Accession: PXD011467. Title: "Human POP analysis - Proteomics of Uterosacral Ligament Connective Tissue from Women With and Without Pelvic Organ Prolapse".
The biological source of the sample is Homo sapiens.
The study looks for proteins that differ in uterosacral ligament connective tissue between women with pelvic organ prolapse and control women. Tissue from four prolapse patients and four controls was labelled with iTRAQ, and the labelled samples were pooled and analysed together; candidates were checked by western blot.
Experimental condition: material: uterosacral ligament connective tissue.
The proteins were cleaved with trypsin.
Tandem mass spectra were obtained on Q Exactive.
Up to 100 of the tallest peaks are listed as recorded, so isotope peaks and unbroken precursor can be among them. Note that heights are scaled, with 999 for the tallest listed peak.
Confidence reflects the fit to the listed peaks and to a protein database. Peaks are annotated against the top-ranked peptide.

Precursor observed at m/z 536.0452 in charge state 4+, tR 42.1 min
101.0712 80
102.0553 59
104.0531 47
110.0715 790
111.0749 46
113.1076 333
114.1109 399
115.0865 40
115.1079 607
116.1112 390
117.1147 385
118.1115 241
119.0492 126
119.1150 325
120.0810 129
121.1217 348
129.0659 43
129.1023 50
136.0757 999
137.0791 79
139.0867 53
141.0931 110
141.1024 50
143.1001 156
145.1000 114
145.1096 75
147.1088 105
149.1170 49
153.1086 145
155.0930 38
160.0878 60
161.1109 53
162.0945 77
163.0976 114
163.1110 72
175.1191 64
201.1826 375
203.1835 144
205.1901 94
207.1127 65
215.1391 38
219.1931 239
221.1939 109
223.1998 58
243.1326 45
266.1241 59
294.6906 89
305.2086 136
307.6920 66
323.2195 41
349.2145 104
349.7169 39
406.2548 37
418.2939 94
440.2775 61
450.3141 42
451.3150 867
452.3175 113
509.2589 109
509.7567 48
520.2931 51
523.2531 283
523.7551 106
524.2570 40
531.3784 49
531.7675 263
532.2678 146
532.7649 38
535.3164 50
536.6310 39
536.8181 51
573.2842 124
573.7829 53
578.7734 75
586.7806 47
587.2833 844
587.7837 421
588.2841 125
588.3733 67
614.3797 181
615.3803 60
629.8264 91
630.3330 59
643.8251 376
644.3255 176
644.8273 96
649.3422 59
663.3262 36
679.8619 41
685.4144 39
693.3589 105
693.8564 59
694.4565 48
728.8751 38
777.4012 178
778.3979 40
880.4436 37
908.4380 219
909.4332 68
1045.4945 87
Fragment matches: 451.32 = y1; 614.38 = y2; 307.69 = y2(2+); 685.41 = y3; 406.25 = b1; 520.29 = b2; 649.34 = b3; 777.40 = b4; 908.44 = b5; 1045.49 = b6; 523.25 = b6(2+); 587.28 = b7(2+); 643.83 = b8(2+); 693.36 = b9(2+); 728.88 = b10(2+); 578.77 = b7-17(2+); 880.44 = a5; 266.12 = int HQ; 101.07 = Imm-Q; 102.06 = Imm-E; 104.05 = Imm-M; 110.07 = Imm-H; 136.08 = Imm-Y; 305.21 = whole tag; 113.11 = reporter ion; 114.11 = reporter ion; 115.11 = reporter ion; 116.11 = reporter ion; 117.11 = reporter ion; 118.11 = reporter ion; 119.12 = reporter ion; 121.12 = reporter ion; 111.07 = Imm-H+i; 137.08 = Imm-Y+i; 452.32 = y1+i; 523.76 = b6(2+)+i; 524.26 = b6(2+)+2i; 587.78 = b7(2+)+i; 588.28 = b7(2+)+2i; 615.38 = y2+i; 644.33 = b8(2+)+i; 644.83 = b8(2+)+2i; 693.86 = b9(2+)+i; 778.40 = b4+i; 909.43 = b5+i
Call: [iTRAQ8plex]-TNEQMHQLVAAYK[iTRAQ8plex] 99%
Formula: C80[13C]14H153N25[15N]2O27S
Calculated monoisotopic mass: 2140.1560 Da
Explained intensity: 68%
Bonds covered: 12 of 12
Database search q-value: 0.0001